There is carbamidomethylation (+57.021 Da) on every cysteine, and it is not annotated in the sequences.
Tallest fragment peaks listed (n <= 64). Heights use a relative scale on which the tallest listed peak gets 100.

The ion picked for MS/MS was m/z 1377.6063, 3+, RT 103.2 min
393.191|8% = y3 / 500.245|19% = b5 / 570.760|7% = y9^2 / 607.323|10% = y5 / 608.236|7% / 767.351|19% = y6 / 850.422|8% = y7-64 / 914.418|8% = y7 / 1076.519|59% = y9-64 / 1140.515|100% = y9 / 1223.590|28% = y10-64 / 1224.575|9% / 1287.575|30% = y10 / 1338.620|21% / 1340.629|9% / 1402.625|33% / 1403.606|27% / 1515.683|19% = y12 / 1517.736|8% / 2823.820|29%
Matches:
* SLGQNPTEAELQDM[Oxidation]INEVDADGNGTIDFPEFCTLM[Oxidation]AR 0.90
Molecular formula: C172H268N46O66S3; Monoisotopic mass: 4129.8191 Da; Mass error: -5.3 ppm; Matched intensity: 69%; Backbone bonds with an ion: 8 of 36; Protein match: Calmodulin (PANT1444_LOCUS8027, A0A7S0HL05); Protein positions: 40-76; Taxon: Phaeocystis antarctica; Order taken from the database: S1-N5, P6-T25, I26-D27, P29-E30, T33-L34, M35-R37

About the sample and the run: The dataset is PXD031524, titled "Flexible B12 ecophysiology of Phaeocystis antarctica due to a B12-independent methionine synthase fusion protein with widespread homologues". Origin (species): Phaeocystis antarctica. Digestion enzyme: trypsin. MS instrument: Q Exactive.